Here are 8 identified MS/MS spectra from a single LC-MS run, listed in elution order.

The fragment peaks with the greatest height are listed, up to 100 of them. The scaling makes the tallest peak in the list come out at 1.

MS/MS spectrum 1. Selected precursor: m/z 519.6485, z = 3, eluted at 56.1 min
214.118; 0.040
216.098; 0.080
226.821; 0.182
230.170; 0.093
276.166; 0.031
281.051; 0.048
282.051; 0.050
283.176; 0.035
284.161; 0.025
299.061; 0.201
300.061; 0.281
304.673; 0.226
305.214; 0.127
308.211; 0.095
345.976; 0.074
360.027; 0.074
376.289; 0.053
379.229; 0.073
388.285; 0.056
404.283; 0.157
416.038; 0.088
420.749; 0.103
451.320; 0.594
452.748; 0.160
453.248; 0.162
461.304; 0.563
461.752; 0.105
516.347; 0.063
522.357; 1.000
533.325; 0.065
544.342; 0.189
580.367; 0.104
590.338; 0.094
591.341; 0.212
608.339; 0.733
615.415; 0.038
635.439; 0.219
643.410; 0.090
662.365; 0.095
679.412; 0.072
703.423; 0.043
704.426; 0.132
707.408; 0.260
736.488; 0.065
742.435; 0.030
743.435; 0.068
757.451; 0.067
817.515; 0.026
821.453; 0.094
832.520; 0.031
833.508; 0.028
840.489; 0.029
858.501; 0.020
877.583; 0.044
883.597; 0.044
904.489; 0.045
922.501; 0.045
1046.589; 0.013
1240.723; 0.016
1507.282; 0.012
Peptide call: (+304.21)-VGM(+15.99)VNTLAK(+304.21)
Conf.: 0.99
Mods: a TMTpro tag on the N-terminus, oxidation on M3 and a TMTpro tag on K9
Molecular formula: C56[13C]14H123N13[15N]4O19S
Calculated monoisotopic mass: 1555.9253 Da
Protein: Major outer membrane protein (Bd0427, Q6MQN4)
Measured neutral mass: 1555.924 Da
What each peak is: 522.357 [y2], 608.339 [b3], 451.320 [y1], 461.304 [b2], 707.408 [b4], 635.439 [y3], 544.342 [b3-CH4SO], 404.283 [b1], 305.214 [tag ion], 821.453 [b5], 643.410 [b4-CH4SO], 216.098 [internal NT], 679.412 [a4], 757.451 [b5-CH4SO], 736.488 [y4], 376.289 [a1], 904.489 [b6-H2O], 922.501 [b6], 214.118 [internal VN], 832.520 [y5-H2O], 833.508 [y5-NH3], 858.501 [b6-CH4SO]

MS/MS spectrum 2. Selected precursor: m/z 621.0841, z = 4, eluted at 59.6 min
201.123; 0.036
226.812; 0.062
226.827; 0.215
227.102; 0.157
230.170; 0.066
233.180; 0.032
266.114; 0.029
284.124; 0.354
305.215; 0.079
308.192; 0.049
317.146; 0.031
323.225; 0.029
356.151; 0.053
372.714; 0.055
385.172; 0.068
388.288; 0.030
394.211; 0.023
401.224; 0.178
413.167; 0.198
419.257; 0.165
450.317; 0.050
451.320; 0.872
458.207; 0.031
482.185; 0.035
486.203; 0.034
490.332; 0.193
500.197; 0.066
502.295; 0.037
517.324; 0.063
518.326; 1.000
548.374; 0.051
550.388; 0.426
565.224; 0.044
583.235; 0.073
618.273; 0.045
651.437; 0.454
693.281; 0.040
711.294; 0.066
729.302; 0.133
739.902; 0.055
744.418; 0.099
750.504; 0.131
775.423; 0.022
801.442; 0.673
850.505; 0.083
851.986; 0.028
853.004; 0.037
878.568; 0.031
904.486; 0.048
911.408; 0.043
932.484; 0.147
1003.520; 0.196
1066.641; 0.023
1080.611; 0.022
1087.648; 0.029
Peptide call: (+304.21)-GGVPEGMAPEGESTQVTVK(+304.21)
Conf.: 0.99
Mods: a TMTpro tag on the N-terminus and a TMTpro tag on K19
Molecular formula: C94[13C]14H179N23[15N]4O36S
Calculated monoisotopic mass: 2480.3078 Da
Protein: Guanosine monophosphate reductase (B9G79_10140, A0A1Z3N8V4)
Measured neutral mass: 2480.307 Da
What each peak is: 518.326 [b3], 451.320 [y1], 801.442 [b6], 651.437 [y3], 550.388 [y2], 284.124 [internal PEG], 413.167 [internal PEGE], 1003.520 [b8], 490.332 [a3], 419.257 [b2], 227.102 [internal PE], 932.484 [b7], 750.504 [y4], 744.418 [b5], 305.215 [tag ion], 500.197 [internal PEGES], 739.902 [y11²⁺], 904.486 [a7], 201.123 [internal VT], 486.203 [internal PEGMA], 878.568 [y5], 317.146 [internal STQ], 266.114 [internal PEG-H2O], 1066.641 [y7], 775.423 [y12²⁺]

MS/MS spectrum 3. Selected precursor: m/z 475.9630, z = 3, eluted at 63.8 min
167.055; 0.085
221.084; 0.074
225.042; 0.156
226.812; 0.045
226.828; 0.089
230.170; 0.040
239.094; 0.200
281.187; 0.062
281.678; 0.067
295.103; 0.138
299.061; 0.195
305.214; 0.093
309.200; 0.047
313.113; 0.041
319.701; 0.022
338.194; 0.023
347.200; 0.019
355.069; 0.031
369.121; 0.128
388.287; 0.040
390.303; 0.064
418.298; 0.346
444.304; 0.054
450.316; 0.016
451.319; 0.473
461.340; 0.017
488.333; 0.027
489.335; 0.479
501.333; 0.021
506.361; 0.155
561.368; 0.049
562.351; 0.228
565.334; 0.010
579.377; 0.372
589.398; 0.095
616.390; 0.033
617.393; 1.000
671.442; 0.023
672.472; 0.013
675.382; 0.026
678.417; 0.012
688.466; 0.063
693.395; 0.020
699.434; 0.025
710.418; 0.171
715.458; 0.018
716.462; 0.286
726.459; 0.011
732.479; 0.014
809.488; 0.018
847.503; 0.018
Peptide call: (+304.21)-LAQVMQK(+304.21)
Conf.: 0.99
Mods: a TMTpro tag on the N-terminus and a TMTpro tag on K7
Molecular formula: C51[13C]14H114N12[15N]4O16S
Calculated monoisotopic mass: 1424.8671 Da
Protein: SigmaB regulation protein RsbU (B9G79_15580, A0A1Z3NBN1)
Measured neutral mass: 1424.867 Da
What each peak is: 617.393 [b3], 489.335 [b2], 451.319 [y1], 579.377 [y2], 418.298 [b1], 716.462 [b4], 562.351 [y2-NH3], 710.418 [y3], 589.398 [a3], 305.214 [tag ion], 281.678 [y2-NH3²⁺], 390.303 [a1], 688.466 [a4], 561.368 [y2-H2O], 699.434 [b4-NH3], 693.395 [y3-NH3], 347.200 [y3-NH3²⁺], 847.503 [b5], 809.488 [y4], 461.340 [a2]

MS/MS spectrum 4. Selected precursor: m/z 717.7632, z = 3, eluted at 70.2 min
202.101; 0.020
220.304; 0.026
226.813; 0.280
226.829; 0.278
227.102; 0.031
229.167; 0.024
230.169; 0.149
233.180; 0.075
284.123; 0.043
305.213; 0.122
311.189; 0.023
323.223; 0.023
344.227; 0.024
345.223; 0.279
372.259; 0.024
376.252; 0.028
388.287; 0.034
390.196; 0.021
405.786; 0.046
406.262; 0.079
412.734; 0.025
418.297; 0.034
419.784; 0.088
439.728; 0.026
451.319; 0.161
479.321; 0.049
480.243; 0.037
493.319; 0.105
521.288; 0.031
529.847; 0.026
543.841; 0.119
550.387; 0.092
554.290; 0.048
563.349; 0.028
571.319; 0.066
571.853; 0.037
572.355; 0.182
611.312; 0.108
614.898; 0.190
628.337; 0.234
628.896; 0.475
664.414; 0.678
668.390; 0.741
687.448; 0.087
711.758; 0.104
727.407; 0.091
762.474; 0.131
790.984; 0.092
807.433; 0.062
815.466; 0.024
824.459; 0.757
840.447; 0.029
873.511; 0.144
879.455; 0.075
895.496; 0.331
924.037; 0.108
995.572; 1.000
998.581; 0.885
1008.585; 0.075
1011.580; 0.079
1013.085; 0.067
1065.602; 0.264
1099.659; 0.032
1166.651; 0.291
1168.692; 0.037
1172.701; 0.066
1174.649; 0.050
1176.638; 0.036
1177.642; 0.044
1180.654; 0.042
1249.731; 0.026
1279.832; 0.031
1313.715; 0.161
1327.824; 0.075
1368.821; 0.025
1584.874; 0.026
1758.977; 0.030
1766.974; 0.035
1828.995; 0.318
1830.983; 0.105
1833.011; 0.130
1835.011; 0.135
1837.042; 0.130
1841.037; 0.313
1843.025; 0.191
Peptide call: (+304.21)-TK(+304.21)FTGLAPVGPEGLR
Conf.: 0.99
Mods: a TMTpro tag on the N-terminus and a TMTpro tag on K2
Molecular formula: C86[13C]14H165N21[15N]4O26
Calculated monoisotopic mass: 2150.2709 Da
Protein: Stress response protein (yhbH, Q6MR69)
Measured neutral mass: 2150.268 Da
What each peak is: 824.459 [y8], 664.414 [b7²⁺], 628.896 [b6²⁺], 895.496 [y9], 1166.651 [y12], 345.223 [y3], 1065.602 [y11], 628.337 [y6], 572.355 [b5²⁺], 1313.715 [y13], 873.511 [y14²⁺], 762.474 [b9²⁺], 305.213 [tag ion], 543.841 [b4²⁺], 924.037 [b13-NH3²⁺], 611.312 [y6-NH3], 493.319 [b3²⁺], 711.758 [prec-H2O³⁺], 790.984 [b10²⁺], 727.407 [y7], 419.784 [b2²⁺], 406.262 [b1], 1327.824 [b7], 1008.585 [y10], 571.319 [y5], 807.433 [y8-NH3], 554.290 [y5-NH3], 284.123 [internal GPE], 480.243 [internal PVGPE], 227.102 [internal PE], 563.349 [b5-H2O²⁺], 412.734 [y8²⁺]

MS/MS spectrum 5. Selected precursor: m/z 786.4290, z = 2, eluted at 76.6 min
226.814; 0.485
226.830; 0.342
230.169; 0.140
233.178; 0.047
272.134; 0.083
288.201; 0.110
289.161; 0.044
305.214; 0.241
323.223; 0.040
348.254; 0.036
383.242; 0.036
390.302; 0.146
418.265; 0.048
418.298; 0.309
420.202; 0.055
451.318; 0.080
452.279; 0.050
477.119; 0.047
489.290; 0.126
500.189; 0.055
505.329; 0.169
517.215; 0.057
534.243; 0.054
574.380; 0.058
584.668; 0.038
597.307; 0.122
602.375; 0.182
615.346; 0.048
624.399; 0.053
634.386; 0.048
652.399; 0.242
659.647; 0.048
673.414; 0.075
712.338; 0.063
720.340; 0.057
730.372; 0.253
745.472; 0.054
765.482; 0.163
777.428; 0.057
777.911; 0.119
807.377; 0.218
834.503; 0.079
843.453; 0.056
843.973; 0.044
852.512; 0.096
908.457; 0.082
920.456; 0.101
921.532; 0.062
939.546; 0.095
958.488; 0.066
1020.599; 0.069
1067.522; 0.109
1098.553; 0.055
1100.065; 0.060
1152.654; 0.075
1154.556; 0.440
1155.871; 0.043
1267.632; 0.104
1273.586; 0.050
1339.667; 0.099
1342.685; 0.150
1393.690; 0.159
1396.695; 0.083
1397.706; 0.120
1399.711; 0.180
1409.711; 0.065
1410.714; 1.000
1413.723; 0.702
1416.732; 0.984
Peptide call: (+304.21)-LSFISSVNMNR
Conf.: 0.99
Mods: a TMTpro tag on the N-terminus
Molecular formula: C62[13C]7H115N17[15N]2O20S
Calculated monoisotopic mass: 1570.8462 Da
Protein: PLD phosphodiesterase domain-containing protein (Bd1257, Q6MNJ6)
Measured neutral mass: 1570.843 Da
What each peak is: 1154.556 [y10], 418.298 [b1], 652.399 [b3], 305.214 [tag ion], 807.377 [y7], 505.329 [b2], 765.482 [b4], 390.302 [a1], 777.911 [prec-NH3²⁺], 1067.522 [y9], 920.456 [y8], 852.512 [b5], 939.546 [b6], 272.134 [y2-NH3], 834.503 [b5-H2O], 1152.654 [b8], 1020.599 [b7-H2O], 921.532 [b6-H2O], 720.340 [y6], 777.428 [prec-H2O²⁺], 517.215 [y4-NH3], 420.202 [y3], 534.243 [y4], 624.399 [a3], 634.386 [b3-H2O], 289.161 [y2]

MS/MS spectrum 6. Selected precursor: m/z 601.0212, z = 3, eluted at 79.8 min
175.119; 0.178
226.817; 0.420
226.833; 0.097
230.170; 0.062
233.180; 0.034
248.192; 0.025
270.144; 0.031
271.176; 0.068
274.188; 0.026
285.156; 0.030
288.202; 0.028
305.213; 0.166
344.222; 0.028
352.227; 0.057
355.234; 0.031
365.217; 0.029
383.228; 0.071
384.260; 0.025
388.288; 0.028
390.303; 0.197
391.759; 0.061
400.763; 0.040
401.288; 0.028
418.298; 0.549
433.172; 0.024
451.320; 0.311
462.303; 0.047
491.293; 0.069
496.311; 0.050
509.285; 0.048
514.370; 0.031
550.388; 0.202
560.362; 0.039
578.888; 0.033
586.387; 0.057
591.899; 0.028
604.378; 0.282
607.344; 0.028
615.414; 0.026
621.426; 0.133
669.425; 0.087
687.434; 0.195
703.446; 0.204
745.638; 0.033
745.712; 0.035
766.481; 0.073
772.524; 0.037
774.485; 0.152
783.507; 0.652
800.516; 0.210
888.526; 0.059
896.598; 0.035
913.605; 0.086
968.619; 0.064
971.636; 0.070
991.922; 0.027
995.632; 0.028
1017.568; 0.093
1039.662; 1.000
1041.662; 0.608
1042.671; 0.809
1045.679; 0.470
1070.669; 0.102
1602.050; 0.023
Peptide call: (+304.21)-WLVANEYAVK(+304.21)
Conf.: 0.99
Mods: a TMTpro tag on the N-terminus and a TMTpro tag on K10
Molecular formula: C73[13C]14H135N15[15N]4O21
Calculated monoisotopic mass: 1800.0431 Da
Protein: Fibronectin type-III domain-containing protein (Bd3610, Q6MHD9)
Measured neutral mass: 1800.042 Da
What each peak is: 451.320 [y1], 604.378 [b2], 703.446 [b3], 550.388 [y2], 305.213 [tag ion], 774.485 [b4], 621.426 [y3], 1017.568 [b6], 766.481 [y4-H2O], 491.293 [b1], 888.526 [b5]

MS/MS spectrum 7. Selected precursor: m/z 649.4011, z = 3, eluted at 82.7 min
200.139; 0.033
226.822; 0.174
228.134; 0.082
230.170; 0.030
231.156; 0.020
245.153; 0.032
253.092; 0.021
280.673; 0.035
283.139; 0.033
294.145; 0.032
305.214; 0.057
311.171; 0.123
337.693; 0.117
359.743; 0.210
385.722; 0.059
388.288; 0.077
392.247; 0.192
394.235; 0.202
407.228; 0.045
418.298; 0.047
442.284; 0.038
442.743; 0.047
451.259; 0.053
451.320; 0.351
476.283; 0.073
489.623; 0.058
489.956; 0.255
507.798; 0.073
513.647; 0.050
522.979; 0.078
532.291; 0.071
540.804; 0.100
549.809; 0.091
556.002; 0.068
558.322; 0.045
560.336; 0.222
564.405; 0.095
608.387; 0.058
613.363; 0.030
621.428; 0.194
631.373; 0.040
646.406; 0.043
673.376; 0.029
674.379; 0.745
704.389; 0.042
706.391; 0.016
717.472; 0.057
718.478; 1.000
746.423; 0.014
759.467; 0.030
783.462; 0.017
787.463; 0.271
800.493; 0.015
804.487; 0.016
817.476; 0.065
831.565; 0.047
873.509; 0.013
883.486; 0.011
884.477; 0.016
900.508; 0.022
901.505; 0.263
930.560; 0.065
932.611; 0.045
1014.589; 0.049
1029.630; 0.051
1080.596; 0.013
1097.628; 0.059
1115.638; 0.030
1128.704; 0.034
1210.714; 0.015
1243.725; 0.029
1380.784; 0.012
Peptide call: (+304.21)-SPANLNITLPGIK(+304.21)
Conf.: 0.99
Mods: a TMTpro tag on the N-terminus and a TMTpro tag on K13
Molecular formula: C76[13C]14H154N18[15N]4O24
Calculated monoisotopic mass: 1945.1857 Da
Protein: cysteine desulfurase (spl1, Q6MNP8)
Measured neutral mass: 1945.181 Da
What each peak is: 718.478 [y4], 674.379 [b4], 451.320 [y1], 787.463 [b5], 901.505 [b6], 560.336 [b3], 359.743 [y4²⁺], 621.428 [y3], 392.247 [b1], 564.405 [y2], 228.134 [internal NL], 1097.628 [b8-H2O], 305.214 [tag ion], 1014.589 [b7], 831.565 [y5], 932.611 [y6], 283.139 [internal PAN], 200.139 [internal NL-CO], 759.467 [a5], 1115.638 [b8], 884.477 [b6-NH3], 1210.714 [b9-H2O], 873.509 [a6]

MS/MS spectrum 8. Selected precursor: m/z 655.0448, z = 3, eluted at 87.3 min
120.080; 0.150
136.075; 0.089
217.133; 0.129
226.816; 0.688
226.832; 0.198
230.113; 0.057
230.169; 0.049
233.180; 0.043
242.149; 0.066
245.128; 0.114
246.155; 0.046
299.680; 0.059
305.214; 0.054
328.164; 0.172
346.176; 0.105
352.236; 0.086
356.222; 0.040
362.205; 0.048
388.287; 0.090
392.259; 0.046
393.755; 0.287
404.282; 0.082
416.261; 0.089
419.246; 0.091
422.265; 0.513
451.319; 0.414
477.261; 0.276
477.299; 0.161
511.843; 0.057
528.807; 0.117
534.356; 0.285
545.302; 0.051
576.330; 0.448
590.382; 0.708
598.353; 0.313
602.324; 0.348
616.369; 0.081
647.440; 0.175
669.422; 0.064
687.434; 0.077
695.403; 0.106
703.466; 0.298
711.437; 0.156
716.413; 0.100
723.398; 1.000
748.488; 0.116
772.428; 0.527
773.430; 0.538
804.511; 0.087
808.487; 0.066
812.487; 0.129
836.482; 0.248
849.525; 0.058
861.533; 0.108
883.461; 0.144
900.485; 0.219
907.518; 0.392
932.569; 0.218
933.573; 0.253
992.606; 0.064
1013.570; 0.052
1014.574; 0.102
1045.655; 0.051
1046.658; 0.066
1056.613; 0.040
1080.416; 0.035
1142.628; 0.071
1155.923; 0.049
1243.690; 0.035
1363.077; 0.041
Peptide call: (+304.21)-GDVFIAPFTLM(+15.99)K(+304.21)
Conf.: 0.99
Mods: a TMTpro tag on the N-terminus, oxidation on M11 and a TMTpro tag on K12
Molecular formula: C80[13C]14H149N15[15N]4O23S
Calculated monoisotopic mass: 1962.1146 Da
Protein: Uncharacterized protein (Bd0183, Q6MRA8)
Measured neutral mass: 1962.113 Da
What each peak is: 723.398 [b4], 576.330 [b3], 451.319 [y1], 907.518 [b6], 598.353 [y2], 534.356 [y2-CH4SO], 477.261 [b2], 836.482 [b5], 647.440 [y3-CH4SO], 328.164 [internal PFT-H2O], 711.437 [y3], 120.080 [imm F], 812.487 [y4], 528.807 [y6²⁺], 748.488 [y4-CH4SO], 695.403 [a4], 346.176 [internal PFT], 808.487 [a5], 992.606 [y6-CH4SO], 299.680 [y2²⁺], 305.214 [tag ion], 362.205 [internal FTL], 356.222 [y3²⁺], 1056.613 [y6]

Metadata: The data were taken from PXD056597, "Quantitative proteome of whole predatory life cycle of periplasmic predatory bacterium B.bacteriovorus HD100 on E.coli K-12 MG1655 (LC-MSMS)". This sample is of Bdellovibrio bacteriovorus HD100 origin. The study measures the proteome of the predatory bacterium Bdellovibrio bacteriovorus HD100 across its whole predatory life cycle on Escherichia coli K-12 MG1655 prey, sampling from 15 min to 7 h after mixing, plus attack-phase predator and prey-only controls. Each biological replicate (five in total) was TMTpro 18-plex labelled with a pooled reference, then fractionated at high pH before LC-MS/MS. Experimental condition: strain: HD100 and K-12 MG1655; material: cell pellet; genotype: wild type; medium: Ca/HEPES buffer. Digestion: trypsin. Instrument used: Orbitrap Fusion Lumos.